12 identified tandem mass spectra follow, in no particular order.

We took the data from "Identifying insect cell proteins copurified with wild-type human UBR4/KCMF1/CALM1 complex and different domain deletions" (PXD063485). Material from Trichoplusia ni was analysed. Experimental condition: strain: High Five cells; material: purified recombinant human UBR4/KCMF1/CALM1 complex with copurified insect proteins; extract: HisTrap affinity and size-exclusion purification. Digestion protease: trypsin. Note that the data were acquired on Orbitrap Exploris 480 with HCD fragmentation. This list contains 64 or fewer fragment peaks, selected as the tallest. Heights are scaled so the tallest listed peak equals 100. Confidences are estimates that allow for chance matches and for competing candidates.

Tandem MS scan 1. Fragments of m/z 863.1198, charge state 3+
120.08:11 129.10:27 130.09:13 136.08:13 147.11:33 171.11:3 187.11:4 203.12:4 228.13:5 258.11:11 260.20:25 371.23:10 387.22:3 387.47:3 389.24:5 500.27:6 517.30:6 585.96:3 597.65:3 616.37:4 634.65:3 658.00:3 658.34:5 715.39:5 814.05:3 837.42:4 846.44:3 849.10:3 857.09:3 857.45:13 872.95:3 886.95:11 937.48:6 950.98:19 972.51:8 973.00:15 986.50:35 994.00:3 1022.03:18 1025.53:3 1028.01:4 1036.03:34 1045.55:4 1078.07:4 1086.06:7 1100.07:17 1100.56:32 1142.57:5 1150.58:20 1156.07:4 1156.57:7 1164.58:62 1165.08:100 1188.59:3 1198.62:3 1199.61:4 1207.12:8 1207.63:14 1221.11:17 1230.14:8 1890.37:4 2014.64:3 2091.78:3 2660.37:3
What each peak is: 147.11 = y1 +K, 260.20 = y2 +L, 389.24 = y3 +E, 517.30 = y4 +Q, 616.37 = y5 +V, 994.00 = y16^2, 387.22 = b3 +MVR, 715.39 = b6 +TIN, 1025.53 = b8 +FY, 1188.59 = b9 +Y, 837.42 = b13^2, 886.95 = b14^2 +V, 950.98 = b15^2 +Q, 986.50 = b16^2 +A, 1036.03 = b17^2 +V, 1100.07 = b18^2 +Q, 1164.58 = b19^2 +E, 1221.11 = b20^2 +L, 129.10 = y1-H2O, 130.09 = y1-NH3, 371.23 = y3-H2O, 500.27 = y4-NH3, 1156.07 = b19-NH3^2, 203.12 = a2, 857.45 = precursor-NH3^3, 171.11 = int. AV, 228.13 = int. IN, 258.11 = int. QE, 120.08 = imm F, 136.08 = imm Y, 1100.56 = b18^2 13C, 1156.57 = b19-NH3^2 13C, 1165.08 = b19^2 13C
Peptide candidates:
#1 MVRTINFYYNNRTVQAVQELK (prob. 99%)
From protein: Protein purity of essence (LOC113494523, A0A7E5VK81) | Location: 3613-3633

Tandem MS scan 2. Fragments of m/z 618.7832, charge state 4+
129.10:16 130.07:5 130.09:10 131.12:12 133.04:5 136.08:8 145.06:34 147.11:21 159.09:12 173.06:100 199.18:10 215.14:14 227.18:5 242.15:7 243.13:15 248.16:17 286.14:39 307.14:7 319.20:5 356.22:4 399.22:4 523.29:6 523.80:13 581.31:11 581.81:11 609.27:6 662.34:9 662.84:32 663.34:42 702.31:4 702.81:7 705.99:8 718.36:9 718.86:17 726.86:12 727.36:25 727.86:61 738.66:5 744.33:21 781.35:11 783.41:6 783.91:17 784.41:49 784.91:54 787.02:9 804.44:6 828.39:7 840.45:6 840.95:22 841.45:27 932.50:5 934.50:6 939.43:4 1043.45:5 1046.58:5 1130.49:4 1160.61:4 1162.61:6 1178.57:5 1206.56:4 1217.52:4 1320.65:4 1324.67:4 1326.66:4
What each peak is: 147.11 = y1 +K, 307.14 = y2 +C[+57.0215], 1043.45 = y7, 1130.49 = y8 +S, 1217.52 = y9 +S, 609.27 = y9^2, 702.31 = y10^2 +W, 705.99 = y16^3, 744.33 = y17^3 +D, 787.02 = y18^3 +Q, 242.15 = b2 +LQ, 129.10 = y1-H2O, 130.09 = y1-NH3, 133.04 = imm C(cam), 159.09 = imm W
Peptide candidates:
#1 LQDARLEQDWSSC[+57.0215]FRC[+57.0215]IC[+57.0215]K (prob. 90%)

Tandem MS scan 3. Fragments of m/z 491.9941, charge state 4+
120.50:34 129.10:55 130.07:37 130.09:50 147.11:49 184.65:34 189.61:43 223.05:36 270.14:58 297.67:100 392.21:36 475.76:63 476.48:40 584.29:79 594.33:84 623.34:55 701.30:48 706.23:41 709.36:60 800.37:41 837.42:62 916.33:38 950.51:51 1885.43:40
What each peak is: 147.11 = y1 +K, 594.33 = y5, 297.67 = y5^2, 709.36 = y6 +D, 837.42 = y7 +Q, 950.51 = y8 +L, 475.76 = y8^2, 129.10 = y1-H2O, 130.09 = y1-NH3
Peptide candidates:
#1 SQNERDWVLQDFRSGK (prob. 90%)
From protein: RNA helicase (LOC113500999, A0A7E5WAT2) | Location: 391-406

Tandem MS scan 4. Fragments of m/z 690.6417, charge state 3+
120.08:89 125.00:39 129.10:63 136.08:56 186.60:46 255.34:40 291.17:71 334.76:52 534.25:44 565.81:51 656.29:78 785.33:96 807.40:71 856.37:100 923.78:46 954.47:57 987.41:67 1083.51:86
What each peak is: 291.17 = y3 +GSK, 656.29 = y6 +YSD, 785.33 = y7 +E, 856.37 = y8 +A, 987.41 = y9 +M, 807.40 = b7, 954.47 = b8 +F, 1083.51 = b9 +E, 129.10 = y1-H2O, 120.08 = imm F, 136.08 = imm Y
Peptide candidates:
#1 INDHLVDFEMAEYSDGSK (prob. 90%)
From protein: Uncharacterized protein LOC113496502 (LOC113496502, A0A7E5VT69) | Location: 1439-1456

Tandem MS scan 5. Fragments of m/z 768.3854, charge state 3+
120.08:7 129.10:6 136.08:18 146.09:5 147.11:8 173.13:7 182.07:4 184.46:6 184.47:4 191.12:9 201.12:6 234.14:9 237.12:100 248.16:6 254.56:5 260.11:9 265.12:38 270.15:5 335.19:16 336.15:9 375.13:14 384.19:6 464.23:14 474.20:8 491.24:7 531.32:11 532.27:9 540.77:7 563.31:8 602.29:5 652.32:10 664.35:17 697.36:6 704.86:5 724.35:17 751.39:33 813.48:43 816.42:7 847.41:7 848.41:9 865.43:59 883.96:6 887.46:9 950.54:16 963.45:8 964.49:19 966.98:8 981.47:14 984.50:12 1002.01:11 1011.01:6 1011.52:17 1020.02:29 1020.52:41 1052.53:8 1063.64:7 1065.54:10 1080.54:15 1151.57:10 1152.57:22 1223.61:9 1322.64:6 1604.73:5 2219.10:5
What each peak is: 147.11 = y1 +K, 248.16 = y2 +T, 335.19 = y3 +S, 464.23 = y4 +E, 563.31 = y5 +V, 664.35 = y6 +T, 751.39 = y7 +S, 865.43 = y8 +N, 964.49 = y9 +V, 1065.54 = y10 +T, 1152.57 = y11 +S, 1223.61 = y12 +A, 984.50 = y19^2, 1020.02 = y20^2 +A, 265.12 = b2 +TY, 336.15 = b3 +A, 981.47 = b9, 491.24 = b9^2, 1080.54 = b10 +V, 540.77 = b10^2, 1151.57 = b11 +A, 129.10 = y1-H2O, 847.41 = y8-H2O, 848.41 = y8-NH3, 1011.01 = y20-H2O^2, 963.45 = b9-H2O, 237.12 = a2, 173.13 = int. TV-CO, 201.12 = int. TV, 136.08 = imm Y, 1020.52 = y20^2 13C
Peptide candidates:
#1 TYATTARDTVASTVNSTVESTK (prob. 99%)
From protein: Perilipin-4-like isoform X1 (LOC113502218, A0A7E5WFK9) | Location: 160-181

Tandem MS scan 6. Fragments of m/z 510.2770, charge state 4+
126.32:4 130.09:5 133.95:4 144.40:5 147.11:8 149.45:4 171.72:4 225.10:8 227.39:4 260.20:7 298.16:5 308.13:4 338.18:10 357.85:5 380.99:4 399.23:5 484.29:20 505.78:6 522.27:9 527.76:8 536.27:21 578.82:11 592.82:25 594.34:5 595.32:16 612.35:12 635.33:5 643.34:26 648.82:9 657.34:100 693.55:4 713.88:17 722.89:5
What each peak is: 147.11 = y1 +K, 260.20 = y2 +L, 484.29 = y4 +SH, 612.35 = y5 +Q, 536.27 = b8^2, 357.85 = b8^3, 592.82 = b9^2 +I, 657.34 = b10^2 +E, 713.88 = b11^2 +I, 130.09 = y1-NH3, 594.34 = y5-H2O, 595.32 = y5-NH3, 298.16 = y5-NH3^2, 527.76 = b8-NH3^2, 648.82 = b10-NH3^2, 505.78 = precursor-H2O^4, 225.10 = int. SH, 338.18 = int. SHL
Peptide candidates:
#1 C[+57.0215]ERQVLREIEIQSHLK (prob. 90%)
From protein: Aurora kinase (LOC113499204, A0A7E5W4E2) | Location: 72-87

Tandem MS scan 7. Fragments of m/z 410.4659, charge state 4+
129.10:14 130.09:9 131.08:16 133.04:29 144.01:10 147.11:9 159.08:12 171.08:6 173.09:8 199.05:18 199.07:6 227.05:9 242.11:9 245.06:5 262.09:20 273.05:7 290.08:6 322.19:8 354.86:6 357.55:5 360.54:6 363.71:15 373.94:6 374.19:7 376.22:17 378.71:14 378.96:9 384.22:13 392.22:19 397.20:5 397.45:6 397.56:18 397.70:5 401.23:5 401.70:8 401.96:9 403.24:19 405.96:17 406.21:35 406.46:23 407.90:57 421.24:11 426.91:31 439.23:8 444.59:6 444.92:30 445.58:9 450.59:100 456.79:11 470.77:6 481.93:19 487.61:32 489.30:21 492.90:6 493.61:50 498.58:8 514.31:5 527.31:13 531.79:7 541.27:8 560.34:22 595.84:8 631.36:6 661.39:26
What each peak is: 147.11 = y1 +K, 514.31 = y4 +NPR, 357.55 = y8^3, 403.24 = y9^3 +H, 426.91 = y10^3 +A, 450.59 = y11^3 +A, 493.61 = y12^3 +E, 290.08 = b2 +C[+57.0215]E, 129.10 = y1-H2O, 130.09 = y1-NH3, 470.77 = y7-NH3^2, 527.31 = y8-NH3^2, 595.84 = y9-NH3^2, 631.36 = y10-NH3^2, 133.04 = a1, 262.09 = a2, 405.96 = precursor-H2O^4, 406.21 = precursor-NH3^4, 406.46 = precursor-NH3^4 13C
Peptide candidates:
#1 C[+57.0215]EAAHLMRRNPRK (prob. 99%)
From protein: Large ribosomal subunit protein eL24 (LOC113500785, A0A7E5WBC6) | Location: 36-48

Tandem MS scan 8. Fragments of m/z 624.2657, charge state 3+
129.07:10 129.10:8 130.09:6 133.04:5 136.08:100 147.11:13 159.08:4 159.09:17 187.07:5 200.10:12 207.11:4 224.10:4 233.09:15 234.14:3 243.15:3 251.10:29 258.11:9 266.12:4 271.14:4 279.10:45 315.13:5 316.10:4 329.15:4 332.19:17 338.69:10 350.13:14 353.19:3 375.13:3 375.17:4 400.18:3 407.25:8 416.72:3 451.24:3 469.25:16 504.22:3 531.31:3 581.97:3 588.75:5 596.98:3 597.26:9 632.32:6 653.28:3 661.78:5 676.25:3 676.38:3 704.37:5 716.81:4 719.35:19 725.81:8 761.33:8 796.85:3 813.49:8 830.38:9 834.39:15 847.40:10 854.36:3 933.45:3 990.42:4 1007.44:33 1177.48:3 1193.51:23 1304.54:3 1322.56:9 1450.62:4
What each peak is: 147.11 = y1 +K, 332.19 = y3 +GQ, 469.25 = y4 +H, 632.32 = y5 +Y, 719.35 = y6 +S, 847.40 = y7 +Q, 1007.44 = y8 +C[+57.0215], 504.22 = y8^2, 1193.51 = y9 +W, 597.26 = y9^2, 1322.56 = y10 +E, 661.78 = y10^2, 1450.62 = y12 +GA, 725.81 = y12^2, 761.33 = y13^2 +A, 796.85 = y14^2 +A, 854.36 = y15^2 +D, 279.10 = b2 +YD, 350.13 = b3 +A, 129.10 = y1-H2O, 130.09 = y1-NH3, 451.24 = y4-H2O, 830.38 = y7-NH3, 990.42 = y8-NH3, 588.75 = y9-NH3^2, 1304.54 = y10-H2O, 716.81 = y12-H2O^2, 251.10 = a2, 129.07 = int. AG, 159.08 = int. DA-CO, 187.07 = int. DA, 200.10 = int. AAG, 258.11 = int. DAA, 271.14 = int. AAGA, 315.13 = int. DAAG, 329.15 = int. AGAE, 133.04 = imm C(cam), 136.08 = imm Y, 159.09 = imm W
Peptide candidates:
#1 YDAAGAEWC[+57.0215]QSYHGQK (prob. 99%)
From protein: GATOR complex protein WDR59 (LOC113493264, A0A7E5VFD9) | Location: 63-78

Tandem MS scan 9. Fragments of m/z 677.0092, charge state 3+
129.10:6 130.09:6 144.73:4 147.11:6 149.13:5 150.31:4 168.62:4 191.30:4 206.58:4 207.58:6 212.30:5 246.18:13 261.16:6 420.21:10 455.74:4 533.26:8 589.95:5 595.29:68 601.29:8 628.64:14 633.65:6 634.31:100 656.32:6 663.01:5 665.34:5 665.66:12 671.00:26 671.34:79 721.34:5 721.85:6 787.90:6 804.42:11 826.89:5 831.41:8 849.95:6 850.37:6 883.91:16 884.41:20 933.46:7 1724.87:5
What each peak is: 147.11 = y1 +K, 246.18 = y2 +V, 804.42 = y7, 933.46 = y8 +E, 787.90 = y15^2, 831.41 = y16^2 +S, 420.21 = b9^2, 721.34 = b15^2, 129.10 = y1-H2O, 130.09 = y1-NH3, 665.34 = y12-NH3^2, 883.91 = b18-NH3^2, 671.00 = precursor-H2O^3, 671.34 = precursor-NH3^3, 721.85 = b15^2 13C, 884.41 = b18-NH3^2 13C
Peptide candidates:
#1 GGPRSGGNRASVESERADVK (prob. 90%)
From protein: Protein PRRC2C-like (LOC113493000, A0A7E5VE28) | Location: 298-317

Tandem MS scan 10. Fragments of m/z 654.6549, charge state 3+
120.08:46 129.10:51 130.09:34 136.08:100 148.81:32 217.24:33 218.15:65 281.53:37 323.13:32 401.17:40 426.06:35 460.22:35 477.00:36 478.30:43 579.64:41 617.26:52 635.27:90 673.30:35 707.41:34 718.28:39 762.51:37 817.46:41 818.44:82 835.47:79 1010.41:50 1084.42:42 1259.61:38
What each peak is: 218.15 = y2 +AK, 478.30 = y4 +FL, 707.41 = y6 +QT, 835.47 = y7 +Q, 635.27 = b6, 129.10 = y1-H2O, 130.09 = y1-NH3, 817.46 = y7-H2O, 818.44 = y7-NH3, 617.26 = b6-H2O, 1010.41 = b9-H2O, 401.17 = int. PTDS, 120.08 = imm F, 136.08 = imm Y
Peptide candidates:
#1 YPTDSAYETVQQTFLAK (prob. 90%)
From protein: von Willebrand factor A domain-containing protein 8 (LOC113501696, A0A7E5WDE9) | Location: 648-664

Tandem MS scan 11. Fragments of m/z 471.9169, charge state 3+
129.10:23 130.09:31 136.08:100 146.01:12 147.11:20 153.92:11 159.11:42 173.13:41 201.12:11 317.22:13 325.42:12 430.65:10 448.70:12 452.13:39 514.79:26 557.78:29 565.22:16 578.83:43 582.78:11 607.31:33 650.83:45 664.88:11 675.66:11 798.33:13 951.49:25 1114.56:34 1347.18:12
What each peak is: 147.11 = y1 +K, 317.22 = y3 +GL, 159.11 = y3^2, 951.49 = y8, 1114.56 = y9 +Y, 557.78 = y9^2, 607.31 = y10^2 +V, 650.83 = y11^2 +S, 201.12 = b2 +LS, 129.10 = y1-H2O, 130.09 = y1-NH3, 173.13 = a2, 136.08 = imm Y
Peptide candidates:
#1 LSVYSDRFEGLK (prob. 99%)
From protein: non-specific serine/threonine protein kinase (LOC113504773, A0A7E5WQI7) | Location: 350-361

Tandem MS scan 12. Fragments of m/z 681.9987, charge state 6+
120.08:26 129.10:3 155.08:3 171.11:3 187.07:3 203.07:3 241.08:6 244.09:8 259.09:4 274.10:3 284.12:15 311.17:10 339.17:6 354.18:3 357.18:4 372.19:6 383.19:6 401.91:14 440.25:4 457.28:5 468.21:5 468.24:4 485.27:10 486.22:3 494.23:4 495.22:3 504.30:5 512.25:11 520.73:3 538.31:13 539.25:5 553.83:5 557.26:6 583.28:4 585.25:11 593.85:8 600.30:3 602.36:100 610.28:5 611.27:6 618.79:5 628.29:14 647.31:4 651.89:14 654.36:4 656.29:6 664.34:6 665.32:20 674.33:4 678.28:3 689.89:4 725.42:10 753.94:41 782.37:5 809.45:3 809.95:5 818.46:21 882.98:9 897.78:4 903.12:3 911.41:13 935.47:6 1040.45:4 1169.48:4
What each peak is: 504.30 = y9^2, 553.83 = y10^2 +V, 602.36 = y11^2 +P, 401.91 = y11^3, 651.89 = y12^2 +V, 725.42 = y13^2 +F, 753.94 = y14^2 +G, 818.46 = y15^2 +E, 882.98 = y16^2 +E, 903.12 = y24^3, 935.47 = y25^3 +P, 244.09 = b2 +EN, 357.18 = b3 +I, 486.22 = b4 +E, 557.26 = b5 +A, 628.29 = b6 +A, 782.37 = b8 +PG, 911.41 = b9 +E, 129.10 = y1-H2O, 593.85 = y11-NH3^2, 809.45 = y15-H2O^2, 809.95 = y15-NH3^2, 339.17 = b3-H2O, 468.21 = b4-H2O, 539.25 = b5-H2O, 610.28 = b6-H2O, 611.27 = b6-NH3, 600.30 = a6, 155.08 = int. PG, 187.07 = int. GE, 203.07 = int. SD, 241.08 = int. EE-H2O, 259.09 = int. EE, 274.10 = int. SDA, 284.12 = int. PGE, 372.19 = int. KQD, 383.19 = int. PGEV, 585.25 = int. PGEVSD, 120.08 = imm F
Peptide candidates:
#1 ENIEAAPGEVSDAPPTKQDDEEEEGFVPVISHGRRPGK (prob. 90%)
From protein: La-related protein 1-like (LOC113508673, A0A7E5X2W4) | Location: 65-102